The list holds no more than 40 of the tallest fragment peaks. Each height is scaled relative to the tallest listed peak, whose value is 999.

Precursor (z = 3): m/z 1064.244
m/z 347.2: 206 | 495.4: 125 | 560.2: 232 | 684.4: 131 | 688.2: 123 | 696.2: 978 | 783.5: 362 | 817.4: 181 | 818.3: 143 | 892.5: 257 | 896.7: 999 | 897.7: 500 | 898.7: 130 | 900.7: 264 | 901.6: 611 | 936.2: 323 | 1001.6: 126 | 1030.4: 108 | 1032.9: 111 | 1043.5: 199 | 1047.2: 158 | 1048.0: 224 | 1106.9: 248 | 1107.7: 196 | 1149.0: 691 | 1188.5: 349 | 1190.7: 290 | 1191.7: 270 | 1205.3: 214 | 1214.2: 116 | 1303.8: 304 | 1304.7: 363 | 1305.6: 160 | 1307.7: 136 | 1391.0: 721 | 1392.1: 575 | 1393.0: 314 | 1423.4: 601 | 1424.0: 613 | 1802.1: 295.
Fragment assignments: 347.2 = y3, 495.4 = b3-H2O, 560.2 = y5, 684.4 = b5, 696.2 = b12++, 783.5 = b6, 817.4 = y7, 896.7 = b7, 897.7 = b7 isotope, 1001.6 = b18++, 1106.9 = b9, 1107.7 = b9 isotope, 1190.7 = y10, 1191.7 = y10 isotope, 1303.8 = y11, 1391.0 = b12, 1392.1 = b12 isotope
First choice: [TMT6plex]-LAVGNVLPIGNLPEGTIIC[Carbamidomethyl]NVEQNVGDR (confidence 0.90)
PTMs: a TMT 6/10/11-plex tag on the N-terminus and carbamidomethylation on C19 | Chemical formula: C135[13C]4H233N38[15N]O44S | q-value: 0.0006 | Source protein: 60S ribosomal protein L8-3 (PAPYR_2809, A0ABQ8UP62) | Species: Paratrimastix pyriformis | Specificity: one end was not made by the enzyme | Order not fixed by the main ion series: L1-N5, P8-I9, G10-L12, P13-I17, C19-V21, E22-Q23, N24-V25, G26-R28

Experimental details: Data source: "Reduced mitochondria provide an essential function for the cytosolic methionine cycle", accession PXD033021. The sample was taken from Paratrimastix pyriformis. Peptides were generated by digestion with trypsin. Acquisition: CID on Orbitrap Fusion. Expect fragment mass errors of up to 0.5 m/z.